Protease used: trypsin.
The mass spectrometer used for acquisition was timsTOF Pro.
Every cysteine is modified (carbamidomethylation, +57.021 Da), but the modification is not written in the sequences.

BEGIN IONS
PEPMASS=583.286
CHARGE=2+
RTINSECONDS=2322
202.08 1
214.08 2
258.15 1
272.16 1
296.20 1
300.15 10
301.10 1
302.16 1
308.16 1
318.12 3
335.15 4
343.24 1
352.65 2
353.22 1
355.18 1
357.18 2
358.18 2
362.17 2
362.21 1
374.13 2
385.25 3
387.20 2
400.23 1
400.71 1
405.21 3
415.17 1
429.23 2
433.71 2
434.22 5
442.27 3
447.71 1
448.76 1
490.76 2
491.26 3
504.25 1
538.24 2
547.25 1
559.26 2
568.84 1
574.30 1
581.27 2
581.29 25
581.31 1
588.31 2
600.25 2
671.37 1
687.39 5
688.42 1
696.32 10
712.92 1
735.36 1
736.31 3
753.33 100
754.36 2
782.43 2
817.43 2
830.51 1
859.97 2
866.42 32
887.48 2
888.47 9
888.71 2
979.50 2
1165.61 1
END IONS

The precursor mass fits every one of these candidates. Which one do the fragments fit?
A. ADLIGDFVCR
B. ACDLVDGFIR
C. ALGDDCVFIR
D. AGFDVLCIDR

Answer: A, ADLIGDFVCR.

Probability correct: 99%
Annotation:
  335.15 y2
  434.22 y3
  581.29 y4
  696.32 y5
  753.33 y6
  866.42 y7
  433.71 y7^2
  979.50 y8
  300.15 b3
  318.12 y2-NH3
  736.31 y6-NH3
  272.16 a3
  362.17 int DFV